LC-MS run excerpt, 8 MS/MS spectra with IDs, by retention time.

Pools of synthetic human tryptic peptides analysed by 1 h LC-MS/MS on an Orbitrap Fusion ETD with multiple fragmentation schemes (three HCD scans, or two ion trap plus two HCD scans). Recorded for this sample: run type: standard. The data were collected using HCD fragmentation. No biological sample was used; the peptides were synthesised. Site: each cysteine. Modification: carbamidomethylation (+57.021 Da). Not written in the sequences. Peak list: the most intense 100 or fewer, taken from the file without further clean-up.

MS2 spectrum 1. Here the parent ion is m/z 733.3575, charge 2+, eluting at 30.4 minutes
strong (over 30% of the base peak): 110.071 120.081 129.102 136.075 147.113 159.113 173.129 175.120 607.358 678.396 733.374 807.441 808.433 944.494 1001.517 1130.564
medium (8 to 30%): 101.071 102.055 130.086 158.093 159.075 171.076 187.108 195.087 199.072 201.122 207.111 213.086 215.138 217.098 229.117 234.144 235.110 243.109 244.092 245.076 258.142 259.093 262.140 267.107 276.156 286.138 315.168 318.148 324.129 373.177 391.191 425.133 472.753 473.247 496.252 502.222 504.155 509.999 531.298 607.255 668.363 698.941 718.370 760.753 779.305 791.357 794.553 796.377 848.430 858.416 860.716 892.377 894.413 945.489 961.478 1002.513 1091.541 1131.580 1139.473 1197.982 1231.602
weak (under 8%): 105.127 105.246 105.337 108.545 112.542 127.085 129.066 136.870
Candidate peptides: {"FSTEGHEAAFTIR": "99%"}
Observed mass: 1464.700 Da
Residues whose order the peaks leave open: F1-S2, A9-I12
Labelled peaks: 102.055: immonium E | 110.071: immonium H | 120.081: immonium F | 158.093: y1-NH3 | 175.120: y1 | 207.111: a2 | 217.098: b2-H2O | 235.110: b2 | 318.148: b3-H2O | 324.129: int. EGH | 472.753: y8++ | 607.358: y5 | 678.396: y6 | 807.441: y7 | 944.494: y8 | 1001.517: y9 | 1002.513: y9 M+1 | 1130.564: y10 | 1231.602: y11

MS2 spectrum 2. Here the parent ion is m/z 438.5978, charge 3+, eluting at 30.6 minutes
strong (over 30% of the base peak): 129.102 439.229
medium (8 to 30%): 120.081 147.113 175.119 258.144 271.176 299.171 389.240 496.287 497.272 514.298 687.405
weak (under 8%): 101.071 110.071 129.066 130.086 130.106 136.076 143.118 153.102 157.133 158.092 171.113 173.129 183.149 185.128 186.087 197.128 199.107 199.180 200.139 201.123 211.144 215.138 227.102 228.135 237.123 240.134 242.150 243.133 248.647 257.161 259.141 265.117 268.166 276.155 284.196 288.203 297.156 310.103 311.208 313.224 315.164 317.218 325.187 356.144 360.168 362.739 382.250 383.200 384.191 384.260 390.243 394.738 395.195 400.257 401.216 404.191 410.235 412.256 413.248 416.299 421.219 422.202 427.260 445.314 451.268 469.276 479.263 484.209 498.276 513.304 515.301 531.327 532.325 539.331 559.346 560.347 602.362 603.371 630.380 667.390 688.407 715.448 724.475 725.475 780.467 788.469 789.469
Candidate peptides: {"KAINSLGAGIIEK": "99%"}
Observed mass: 1312.772 Da
Residues whose order the peaks leave open: K1-A2, N4-S5, G9-I10
Labelled peaks: 129.102: y1-H2O | 130.086: y1-NH3 | 130.106: y1-H2O M+1 | 147.113: y1 | 186.087: int. GAG | 200.139: b2 | 242.150: int. LGA | 248.647: b5-H2O++ | 258.144: y2-H2O | 276.155: y2 | 284.196: int. GII | 297.156: int. INS-H2O | 299.171: int. AIN | 313.224: b3 | 315.164: int. INS | 389.240: y3 | 390.243: y3 M+1 | 410.235: b4-NH3 | 496.287: b5-H2O | 497.272: b5-NH3 | 498.276: b5-NH3 M+1 | 514.298: b5 | 515.301: b5 M+1 | 559.346: y5 | 560.347: y5 M+1 | 630.380: y6 | 687.405: y7 | 688.407: y7 M+1

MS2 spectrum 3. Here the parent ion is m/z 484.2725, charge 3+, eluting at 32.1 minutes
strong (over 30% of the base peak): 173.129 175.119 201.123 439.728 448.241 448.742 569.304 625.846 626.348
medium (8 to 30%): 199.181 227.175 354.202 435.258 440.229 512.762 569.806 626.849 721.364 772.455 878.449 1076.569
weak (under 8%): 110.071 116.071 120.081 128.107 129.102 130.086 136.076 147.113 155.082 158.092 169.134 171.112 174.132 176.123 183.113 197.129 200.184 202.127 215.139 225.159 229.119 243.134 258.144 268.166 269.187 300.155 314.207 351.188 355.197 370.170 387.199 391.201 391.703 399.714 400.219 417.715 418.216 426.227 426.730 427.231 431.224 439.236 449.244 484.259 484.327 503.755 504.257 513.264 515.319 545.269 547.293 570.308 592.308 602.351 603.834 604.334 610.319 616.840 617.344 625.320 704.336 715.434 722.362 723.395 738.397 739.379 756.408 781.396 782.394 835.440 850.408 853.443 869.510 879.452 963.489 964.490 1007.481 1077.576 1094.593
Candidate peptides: {"SLLLEPPRGTPDR": "99%"}
Observed mass: 1449.796 Da
Residues whose order the peaks leave open: S1-L2, G9-T10, P11-D12
Labelled peaks: 158.092: y1-NH3 | 173.129: a2 | 174.132: a2 M+1 | 175.119: y1 | 176.123: y1 M+1 | 183.113: b2-H2O | 199.181: int. LL-CO | 200.184: int. LL-CO M+1 | 201.123: b2 | 202.127: b2 M+1 | 215.139: int. LE-CO | 227.175: int. LL | 243.134: int. LE | 314.207: b3 | 351.188: y6++ | 370.170: y3-NH3 | 387.199: y3 | 391.201: y7-NH3++ | 391.703: y7-NH3++ M+1 | 399.714: y7++ | 400.219: y7++ M+1 | 439.236: y8-H2O++ | 439.728: y8-NH3++ | 440.229: y8-NH3++ M+1 | 448.241: y8++ | 448.742: y8++ M+1 | 449.244: y8++ M+2 | 503.755: y9-H2O++ | 504.257: y9-H2O++ M+1 | 512.762: y9++ | 513.264: y9++ M+1 | 545.269: y5 | 569.304: y10++ | 569.806: y10++ M+1 | 570.308: y10++ M+2 | 616.840: y11-H2O++ | 617.344: y11-H2O++ M+1 | 625.846: y11++ | 626.348: y11++ M+1 | 626.849: y11++ M+2 | 781.396: y7-NH3 | 782.394: y7-NH3 M+1 | 878.449: y8-NH3 | 879.452: y8-NH3 M+1

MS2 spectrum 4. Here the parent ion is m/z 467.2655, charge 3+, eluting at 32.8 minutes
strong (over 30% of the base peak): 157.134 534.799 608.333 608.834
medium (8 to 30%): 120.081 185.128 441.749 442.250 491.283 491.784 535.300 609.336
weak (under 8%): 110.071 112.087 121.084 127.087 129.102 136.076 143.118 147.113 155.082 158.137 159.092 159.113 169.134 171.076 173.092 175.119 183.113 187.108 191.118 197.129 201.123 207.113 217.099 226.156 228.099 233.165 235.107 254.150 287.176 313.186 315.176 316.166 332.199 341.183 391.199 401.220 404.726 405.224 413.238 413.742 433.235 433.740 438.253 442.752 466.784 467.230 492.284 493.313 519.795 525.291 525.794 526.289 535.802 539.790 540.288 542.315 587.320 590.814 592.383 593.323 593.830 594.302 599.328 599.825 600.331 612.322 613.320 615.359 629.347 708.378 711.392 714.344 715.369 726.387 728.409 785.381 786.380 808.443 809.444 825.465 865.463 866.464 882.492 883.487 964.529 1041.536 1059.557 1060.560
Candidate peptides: {"AIFSVGPVSPNRR": "99%"}
Observed mass: 1398.775 Da
Residues whose order the peaks leave open: A1-I2, P7-V8, P10-R12
Labelled peaks: 112.087: immonium R-NH3 | 120.081: immonium F | 121.084: immonium F M+1 | 127.087: int. GP-CO | 155.082: int. GP | 157.134: a2 | 158.137: a2 M+1 | 159.113: int. SV-CO | 169.134: int. PV-CO | 175.119: y1 | 185.128: b2 | 187.108: int. SV | 197.129: int. PV | 207.113: int. FS-CO | 217.099: int. FS-H2O | 235.107: int. FS | 254.150: int. VGP | 315.176: y5++ | 332.199: b3 | 341.183: int. SVGP | 391.199: int. FSVG | 401.220: b4-H2O | 404.726: y7-NH3++ | 405.224: y7-NH3++ M+1 | 413.238: y7++ | 413.742: y7++ M+1 | 433.235: y8-NH3++ | 433.740: y8-NH3++ M+1 | 441.749: y8++ | 442.250: y8++ M+1 | 442.752: y8++ M+2 | 491.283: y9++ | 491.784: y9++ M+1 | 492.284: y9++ M+2 | 525.291: y4-NH3 | 526.289: y4-NH3 M+1 | 534.799: y10++ | 535.300: y10++ M+1 | 535.802: y10++ M+2 | 542.315: y4 | 599.328: y11-H2O++ | 599.825: y11-H2O++ M+1 | 600.331: y11-H2O++ M+2 | 608.333: y11++ | 608.834: y11++ M+1 | 609.336: y11++ M+2 | 612.322: y5-NH3 | 629.347: y5 | 711.392: y6-NH3 | 808.443: y7-NH3 | 809.444: y7-NH3 M+1 | 825.465: y7 | 865.463: y8-NH3 | 866.464: y8-NH3 M+1 | 882.492: y8 | 883.487: y8 M+1 | 964.529: y9-NH3

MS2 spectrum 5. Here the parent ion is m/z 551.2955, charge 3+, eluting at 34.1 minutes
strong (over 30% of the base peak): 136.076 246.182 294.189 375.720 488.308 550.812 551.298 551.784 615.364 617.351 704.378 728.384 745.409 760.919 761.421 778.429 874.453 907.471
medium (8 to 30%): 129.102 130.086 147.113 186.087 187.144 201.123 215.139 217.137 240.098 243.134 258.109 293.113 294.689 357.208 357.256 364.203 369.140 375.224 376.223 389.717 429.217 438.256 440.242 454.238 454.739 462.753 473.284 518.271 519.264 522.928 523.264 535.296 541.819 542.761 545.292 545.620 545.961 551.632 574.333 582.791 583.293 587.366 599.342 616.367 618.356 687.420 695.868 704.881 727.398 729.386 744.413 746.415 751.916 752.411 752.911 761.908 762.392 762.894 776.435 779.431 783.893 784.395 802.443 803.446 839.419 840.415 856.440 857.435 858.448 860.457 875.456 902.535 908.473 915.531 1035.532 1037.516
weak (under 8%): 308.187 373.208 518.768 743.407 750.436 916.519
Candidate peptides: {"MLRTLYEQEIEVK": "99%"}
Observed mass: 1650.865 Da
Residues whose order the peaks leave open: T4-L5
Labelled peaks: 129.102: y1-H2O | 130.086: y1-NH3 | 136.076: immonium Y | 147.113: y1 | 187.144: int. TL-CO | 201.123: b3++ | 215.139: int. TL | 217.137: a2 | 240.098: int. EQ-H2O | 243.134: b4-NH3++ | 246.182: y2 | 258.109: int. EQ | 293.113: int. YE | 308.187: b5++ | 364.203: y6-H2O++ | 373.208: y6++ | 375.224: y3 | 389.717: b6++ | 429.217: y7-NH3++ | 454.238: b7++ | 454.739: b7++ M+1 | 488.308: y4 | 518.271: b8++ | 518.768: b8++ M+1 | 519.264: y8++ | 545.292: precursor-H2O+++ | 545.620: precursor-NH3+++ | 551.298: precursor+++ | 551.632: precursor+++ M+1 | 582.791: b9++ | 583.293: b9++ M+1 | 587.366: a5 | 599.342: y5-H2O | 615.364: b5 | 616.367: b5 M+1 | 617.351: y5 | 618.356: y5 M+1 | 695.868: y11-NH3++ | 704.378: y11++ | 704.881: y11++ M+1 | 727.398: y6-H2O | 728.384: y6-NH3 | 729.386: y6-NH3 M+1 | 745.409: y6 | 746.415: y6 M+1 | 750.436: a6 | 751.916: y12-H2O++ | 752.411: y12-NH3++ | 752.911: y12-NH3++ M+1 | 760.919: y12++ | 761.421: y12++ M+1 | 778.429: b6 | 779.431: b6 M+1 | 856.440: y7-H2O | 874.453: y7 | 875.456: y7 M+1 | 907.471: b7 | 908.473: b7 M+1 | 1035.532: b8 | 1037.516: y8

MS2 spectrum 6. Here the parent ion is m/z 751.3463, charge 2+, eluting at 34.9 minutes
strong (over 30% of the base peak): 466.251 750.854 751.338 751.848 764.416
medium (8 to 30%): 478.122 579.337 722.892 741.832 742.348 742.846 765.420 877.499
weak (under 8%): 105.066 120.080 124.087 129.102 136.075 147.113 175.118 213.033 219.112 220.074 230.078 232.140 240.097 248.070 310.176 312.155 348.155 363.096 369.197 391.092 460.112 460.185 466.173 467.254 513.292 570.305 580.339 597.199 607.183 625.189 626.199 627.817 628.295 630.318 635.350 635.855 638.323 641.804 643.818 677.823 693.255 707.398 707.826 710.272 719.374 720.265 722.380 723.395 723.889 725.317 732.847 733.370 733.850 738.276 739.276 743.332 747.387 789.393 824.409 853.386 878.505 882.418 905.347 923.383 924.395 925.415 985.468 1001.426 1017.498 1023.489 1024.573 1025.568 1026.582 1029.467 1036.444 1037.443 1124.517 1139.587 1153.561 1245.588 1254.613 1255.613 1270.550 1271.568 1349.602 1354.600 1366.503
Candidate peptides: {"SCDDFLGQLPHGR": "99%"}
Observed mass: 1500.678 Da
Residues whose order the peaks leave open: none
Labelled peaks: 120.080: immonium F | 175.118: y1 | 220.074: a2 | 232.140: y2 | 248.070: b2 | 363.096: b3 | 369.197: y3 | 391.092: int. CDD | 460.112: b4-H2O | 466.251: y4 | 467.254: y4 M+1 | 478.122: b4 | 570.305: y10++ | 579.337: y5 | 580.339: y5 M+1 | 597.199: a5 | 607.183: b5-H2O | 625.189: b5 | 627.817: y11++ | 707.398: y6 | 707.826: y12++ | 720.265: b6-H2O | 738.276: b6 | 739.276: b6 M+1 | 742.348: precursor-H2O++ | 742.846: precursor-H2O++ M+1 | 747.387: y7-NH3 | 764.416: y7 | 765.420: y7 M+1 | 877.499: y8 | 878.505: y8 M+1 | 905.347: b8-H2O | 1024.573: y9 | 1025.568: y9 M+1 | 1036.444: b9 | 1037.443: b9 M+1 | 1139.587: y10 | 1254.613: y11 | 1255.613: y11 M+1 | 1270.550: b11

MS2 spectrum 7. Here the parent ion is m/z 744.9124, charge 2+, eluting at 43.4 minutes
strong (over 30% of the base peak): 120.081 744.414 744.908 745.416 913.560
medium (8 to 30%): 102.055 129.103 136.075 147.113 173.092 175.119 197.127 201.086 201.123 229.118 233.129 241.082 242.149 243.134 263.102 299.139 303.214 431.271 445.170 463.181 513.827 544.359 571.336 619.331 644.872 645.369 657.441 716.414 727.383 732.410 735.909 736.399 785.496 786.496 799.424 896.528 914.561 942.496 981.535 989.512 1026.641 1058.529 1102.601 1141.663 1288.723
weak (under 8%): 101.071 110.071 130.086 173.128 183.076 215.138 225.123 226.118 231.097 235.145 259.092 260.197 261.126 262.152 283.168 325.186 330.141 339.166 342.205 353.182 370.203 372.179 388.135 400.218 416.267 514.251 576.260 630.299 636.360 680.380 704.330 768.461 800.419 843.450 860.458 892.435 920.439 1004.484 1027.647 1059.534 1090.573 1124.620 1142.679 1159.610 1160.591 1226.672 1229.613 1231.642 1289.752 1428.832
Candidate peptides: {"EAFDLQQILQRK": "99%"}
Observed mass: 1487.810 Da
Residues whose order the peaks leave open: none
Labelled peaks: 101.071: immonium Q | 102.055: a1 | 120.081: immonium F | 129.103: y1-H2O | 130.086: y1-NH3 | 147.113: y1 | 173.092: a2 | 183.076: b2-H2O | 201.086: b2 | 201.123: int. DL-CO | 229.118: int. DL | 242.149: int. LQ | 263.102: int. FD | 303.214: y2 | 330.141: b3-H2O | 431.271: y3 | 445.170: b4-H2O | 463.181: b4 | 513.827: y8++ | 544.359: y4 | 571.336: y9++ | 576.260: b5 | 636.360: y10-NH3++ | 644.872: y10++ | 645.369: y10++ M+1 | 657.441: y5 | 680.380: y11++ | 704.330: b6 | 735.909: precursor-H2O++ | 736.399: precursor-NH3++ | 744.908: precursor++ | 745.416: precursor++ M+1 | 768.461: y6-NH3 | 785.496: y6 | 786.496: y6 M+1 | 896.528: y7-NH3 | 913.560: y7 | 914.561: y7 M+1 | 1026.641: y8 | 1027.647: y8 M+1 | 1141.663: y9 | 1288.723: y10

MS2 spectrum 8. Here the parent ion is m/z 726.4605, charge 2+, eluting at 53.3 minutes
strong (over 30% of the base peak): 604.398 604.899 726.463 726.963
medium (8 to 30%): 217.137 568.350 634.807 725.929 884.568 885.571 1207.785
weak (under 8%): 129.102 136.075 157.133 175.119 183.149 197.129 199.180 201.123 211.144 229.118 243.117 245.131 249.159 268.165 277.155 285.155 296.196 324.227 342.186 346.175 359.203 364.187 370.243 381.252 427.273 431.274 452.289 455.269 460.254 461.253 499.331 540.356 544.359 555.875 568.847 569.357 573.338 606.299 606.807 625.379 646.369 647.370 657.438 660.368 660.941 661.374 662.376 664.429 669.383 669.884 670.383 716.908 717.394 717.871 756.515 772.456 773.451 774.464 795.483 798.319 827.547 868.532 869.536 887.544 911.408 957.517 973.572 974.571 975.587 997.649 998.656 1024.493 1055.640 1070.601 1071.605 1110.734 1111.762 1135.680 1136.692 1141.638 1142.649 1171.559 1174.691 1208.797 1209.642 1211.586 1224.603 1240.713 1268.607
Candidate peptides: {"MLPLLGAVLLQKR": "99%"}
Observed mass: 1450.906 Da
Residues whose order the peaks leave open: Q11-K12
Labelled peaks: 175.119: y1 | 183.149: int. LP-CO | 211.144: int. LP | 217.137: a2 | 245.131: b2 | 324.227: int. LPL | 342.186: b3 | 370.243: y6-NH3++ | 381.252: int. PLLG | 427.273: a4 | 431.274: y3 | 452.289: int. PLLGA | 455.269: b4 | 499.331: y9++ | 540.356: a5 | 544.359: y4 | 555.875: y10++ | 568.350: b5 | 569.357: b5 M+1 | 604.398: y11++ | 604.899: y11++ M+1 | 625.379: b6 | 657.438: y5 | 660.941: y12++ | 726.463: precursor++ | 726.963: precursor++ M+1 | 756.515: y6 | 795.483: b8 | 827.547: y7 | 884.568: y8 | 885.571: y8 M+1 | 997.649: y9 | 998.656: y9 M+1 | 1110.734: y10 | 1207.785: y11 | 1208.797: y11 M+1